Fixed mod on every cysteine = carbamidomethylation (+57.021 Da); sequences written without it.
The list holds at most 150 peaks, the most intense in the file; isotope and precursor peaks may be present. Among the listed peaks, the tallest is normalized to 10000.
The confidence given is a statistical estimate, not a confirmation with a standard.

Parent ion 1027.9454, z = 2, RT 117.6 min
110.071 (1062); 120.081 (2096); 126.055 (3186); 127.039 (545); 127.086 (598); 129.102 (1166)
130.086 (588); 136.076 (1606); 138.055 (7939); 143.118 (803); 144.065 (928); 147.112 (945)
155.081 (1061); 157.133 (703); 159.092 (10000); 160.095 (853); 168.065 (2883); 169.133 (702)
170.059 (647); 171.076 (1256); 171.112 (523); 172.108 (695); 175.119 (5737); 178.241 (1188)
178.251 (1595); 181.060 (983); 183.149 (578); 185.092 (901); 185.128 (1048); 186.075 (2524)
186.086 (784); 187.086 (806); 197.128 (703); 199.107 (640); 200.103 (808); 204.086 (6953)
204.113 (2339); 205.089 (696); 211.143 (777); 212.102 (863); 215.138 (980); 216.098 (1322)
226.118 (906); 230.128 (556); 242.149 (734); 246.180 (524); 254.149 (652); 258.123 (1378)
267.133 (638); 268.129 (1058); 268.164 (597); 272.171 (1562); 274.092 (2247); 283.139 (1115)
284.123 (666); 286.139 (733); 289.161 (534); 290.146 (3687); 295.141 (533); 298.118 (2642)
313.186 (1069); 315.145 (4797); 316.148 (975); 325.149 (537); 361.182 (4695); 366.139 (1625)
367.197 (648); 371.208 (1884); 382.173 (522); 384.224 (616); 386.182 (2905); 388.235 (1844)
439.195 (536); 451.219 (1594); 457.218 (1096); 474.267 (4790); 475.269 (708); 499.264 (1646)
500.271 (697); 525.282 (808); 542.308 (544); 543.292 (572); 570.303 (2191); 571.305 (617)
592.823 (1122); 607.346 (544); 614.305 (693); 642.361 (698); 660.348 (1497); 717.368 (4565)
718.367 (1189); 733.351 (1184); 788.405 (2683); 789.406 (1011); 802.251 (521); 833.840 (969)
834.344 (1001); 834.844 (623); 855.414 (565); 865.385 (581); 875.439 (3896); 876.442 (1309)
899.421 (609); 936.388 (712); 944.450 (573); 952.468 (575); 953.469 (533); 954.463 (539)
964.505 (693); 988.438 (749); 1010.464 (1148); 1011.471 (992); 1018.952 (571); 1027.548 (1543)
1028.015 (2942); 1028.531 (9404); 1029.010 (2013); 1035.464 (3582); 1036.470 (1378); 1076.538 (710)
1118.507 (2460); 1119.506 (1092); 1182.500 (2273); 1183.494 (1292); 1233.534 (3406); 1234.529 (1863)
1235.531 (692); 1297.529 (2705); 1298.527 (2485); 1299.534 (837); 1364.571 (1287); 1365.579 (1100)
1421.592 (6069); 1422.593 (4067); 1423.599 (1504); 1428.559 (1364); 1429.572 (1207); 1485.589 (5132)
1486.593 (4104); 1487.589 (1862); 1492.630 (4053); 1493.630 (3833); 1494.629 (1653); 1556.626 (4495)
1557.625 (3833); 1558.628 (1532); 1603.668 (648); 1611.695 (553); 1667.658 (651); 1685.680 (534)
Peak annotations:
mz,ion
157.13,a2
159.09,imm. W
160.10,imm. W isotope
175.12,y1
185.13,b2
216.10,SAG internal
290.15,y2
315.15,AGW internal
316.15,AGW internal isotope
361.18,y3
371.21,b3
386.18,AWQ internal
457.22,AWQA internal
474.27,y4
475.27,y4 isotope
499.26,b4
500.27,b4 isotope
542.31,a5
570.30,b5
571.31,b5 isotope
660.35,y5
717.37,y6
718.37,y6 isotope
788.41,y7
789.41,y7 isotope
833.84,y15-H2O 2+
834.34,y15-H2O 2+ isotope
834.84,y15-H2O 2+ 2nd isotope
875.44,y8
876.44,y8 isotope
1035.46,y9
1036.47,y9 isotope
1118.51,y10-CH4SO
1119.51,y10-CH4SO isotope
1182.50,y10
1183.49,y10 isotope
1233.53,y11-CH4SO
1234.53,y11-CH4SO isotope
1235.53,y11-CH4SO 2nd isotope
1297.53,y11
1298.53,y11 isotope
1299.53,y11 2nd isotope
1364.57,y12-CH4SO
1365.58,y12-CH4SO isotope
1421.59,y13-CH4SO
1422.59,y13-CH4SO isotope
1423.60,y13-CH4SO 2nd isotope
1428.56,y12
1429.57,y12 isotope
1485.59,y13
1486.59,y13 isotope
1487.59,y13 2nd isotope
1492.63,y14-CH4SO
1493.63,y14-CH4SO isotope
1494.63,y14-CH4SO 2nd isotope
1556.63,y14
1557.63,y14 isotope
1558.63,y14 2nd isotope
1667.66,y15-NH3
Best candidate: LAWQAGMDM[+15.9949]CSAGWLADR, confident
Modified residues: oxidation on M9
Molecular formula: C87H131N25O27S3
Calculated mass: 2053.8808 Da
Precursor mass error: -2.2 ppm
Source protein: Aggrecan core protein (ACAN, P16112)
Observed mass: 2053.876 Da
Specificity: one end was not made by the enzyme
Order not shown by the fragments: L1-A2

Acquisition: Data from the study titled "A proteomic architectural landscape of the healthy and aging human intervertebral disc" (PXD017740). Source organism: Homo sapiens. Sample conditions: material: intervertebral disc; extract: 4M guanidine hydrochloride extract, tryptic peptides; fraction: high pH reversed-phase fraction 2. Proteins were cut into peptides with trypsin. Acquisition: HCD on Orbitrap Fusion Lumos.